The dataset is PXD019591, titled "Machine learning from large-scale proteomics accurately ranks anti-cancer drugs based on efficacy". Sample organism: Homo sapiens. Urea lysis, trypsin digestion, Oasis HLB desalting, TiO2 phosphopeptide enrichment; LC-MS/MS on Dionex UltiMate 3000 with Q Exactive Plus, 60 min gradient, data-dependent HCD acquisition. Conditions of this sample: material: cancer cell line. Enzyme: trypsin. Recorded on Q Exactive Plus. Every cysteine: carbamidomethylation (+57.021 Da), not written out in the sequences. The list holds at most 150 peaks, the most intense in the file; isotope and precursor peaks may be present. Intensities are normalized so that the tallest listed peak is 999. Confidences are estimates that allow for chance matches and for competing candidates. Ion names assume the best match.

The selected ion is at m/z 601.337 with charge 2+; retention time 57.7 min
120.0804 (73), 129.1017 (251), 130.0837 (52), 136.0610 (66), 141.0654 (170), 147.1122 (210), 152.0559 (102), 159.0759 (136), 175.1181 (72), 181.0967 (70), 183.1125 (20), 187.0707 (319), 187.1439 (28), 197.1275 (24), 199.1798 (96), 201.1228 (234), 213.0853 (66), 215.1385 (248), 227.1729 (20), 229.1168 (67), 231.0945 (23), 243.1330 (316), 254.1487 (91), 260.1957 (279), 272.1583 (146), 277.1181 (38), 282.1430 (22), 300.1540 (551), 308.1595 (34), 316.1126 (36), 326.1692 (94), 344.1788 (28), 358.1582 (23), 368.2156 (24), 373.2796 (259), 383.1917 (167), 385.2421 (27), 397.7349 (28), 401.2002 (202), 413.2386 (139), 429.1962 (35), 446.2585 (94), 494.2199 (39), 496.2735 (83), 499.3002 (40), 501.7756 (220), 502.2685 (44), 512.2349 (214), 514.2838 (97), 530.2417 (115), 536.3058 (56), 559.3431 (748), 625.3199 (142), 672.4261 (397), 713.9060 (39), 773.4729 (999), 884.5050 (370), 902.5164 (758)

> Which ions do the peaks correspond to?
147.1122 = y1 +K, 260.1957 = y2 +L, 373.2796 = y3 +I, 559.3431 = y5 +GE, 672.4261 = y6 +I, 773.4729 = y7 +T, 902.5164 = y8 +E, 187.0707 = b2 +AD, 300.1540 = b3 +I, 429.1962 = b4 +E, 530.2417 = b5 +T, 129.1017 = y1-H2O, 130.0837 = y1-NH3, 884.5050 = y8-H2O, 499.3002 = y9-H2O(2+), 282.1430 = b3-H2O, 512.2349 = b5-H2O, 625.3199 = b6-H2O, 159.0759 = a2, 272.1583 = a3, 401.2002 = a4, 187.1439 = int TI-CO, 197.1275 = int TI-H2O, 199.1798 = int IL-CO, 201.1228 = int DI-CO, 213.0853 = int ET-H2O, 215.1385 = int TI, 227.1729 = int IL, 229.1168 = int DI, 231.0945 = int ET, 243.1330 = int IE, 326.1692 = int IET-H2O, 344.1788 = int IET, 358.1582 = int DIE, 413.2386 = int IGEI

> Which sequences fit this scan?
- ADIETIGEILK	99%